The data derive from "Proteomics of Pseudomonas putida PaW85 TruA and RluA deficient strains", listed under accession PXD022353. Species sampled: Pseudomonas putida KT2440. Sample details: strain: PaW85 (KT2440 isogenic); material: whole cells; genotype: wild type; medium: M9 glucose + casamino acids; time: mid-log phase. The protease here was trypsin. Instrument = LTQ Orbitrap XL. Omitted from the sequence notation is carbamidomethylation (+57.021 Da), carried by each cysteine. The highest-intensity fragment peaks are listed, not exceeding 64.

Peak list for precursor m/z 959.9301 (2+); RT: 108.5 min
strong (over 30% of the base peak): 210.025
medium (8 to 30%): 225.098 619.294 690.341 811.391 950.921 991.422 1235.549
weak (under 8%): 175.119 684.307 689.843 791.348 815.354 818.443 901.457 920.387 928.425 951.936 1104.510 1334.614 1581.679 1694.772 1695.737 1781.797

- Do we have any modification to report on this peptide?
  No.

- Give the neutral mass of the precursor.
  Computed: 1917.846 Da. Method: (m/z − 1.00728) × 2.

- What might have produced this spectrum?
    HSLSCVMIAEGDGQMQR, probability 0.99

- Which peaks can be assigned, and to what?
  175.12 = y1 | 225.10 = b2 | 619.29 = y5 | 684.31 = b6 | 791.35 = y7 | 815.35 = b7 | 920.39 = y8 | 928.43 = b8 | 950.92 = prec-H2O 2+ | 991.42 = y9 | 1104.51 = y10 | 1235.55 = y11 | 1334.61 = y12 | 1581.68 = y14 | 1694.77 = y15 | 1781.80 = y16

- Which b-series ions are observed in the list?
  b2, b6, b7 and b8.